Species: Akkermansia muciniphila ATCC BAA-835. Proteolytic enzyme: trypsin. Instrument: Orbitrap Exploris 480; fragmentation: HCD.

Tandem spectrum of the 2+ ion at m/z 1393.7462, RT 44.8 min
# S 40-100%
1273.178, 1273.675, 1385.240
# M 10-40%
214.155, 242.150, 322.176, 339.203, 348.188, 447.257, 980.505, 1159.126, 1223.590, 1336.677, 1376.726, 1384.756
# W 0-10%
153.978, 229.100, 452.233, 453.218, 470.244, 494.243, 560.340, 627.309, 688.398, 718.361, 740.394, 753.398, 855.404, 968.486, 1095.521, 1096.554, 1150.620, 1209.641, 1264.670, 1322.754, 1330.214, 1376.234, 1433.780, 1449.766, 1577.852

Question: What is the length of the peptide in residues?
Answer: Number of residues: 26.

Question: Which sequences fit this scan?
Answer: QLPMPSVSGAQIKLLGADYEQLVNSK - high

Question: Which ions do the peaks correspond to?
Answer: 214.155 -> a2 | 229.100 -> PM internal | 242.150 -> b2 | 322.176 -> b3-17 | 339.203 -> b3 | 348.188 -> y3 | 447.257 -> y4 | 452.233 -> b4-18 | 453.218 -> b4-17 | 470.244 -> b4 | 560.340 -> y5 | 688.398 -> y6 | 753.398 -> b7 | 968.486 -> b10 | 980.505 -> y8 | 1096.554 -> b11 | 1150.620 -> y22-17^2 | 1159.126 -> y22^2 | 1209.641 -> b12 | 1223.590 -> y11 | 1264.670 -> y24-17^2 | 1273.178 -> y24^2 | 1273.675 -> y24^2 isotope | 1336.677 -> y12 | 1385.240 -> precursor-17^2 | 1433.780 -> b14-17 | 1449.766 -> y13 | 1577.852 -> y14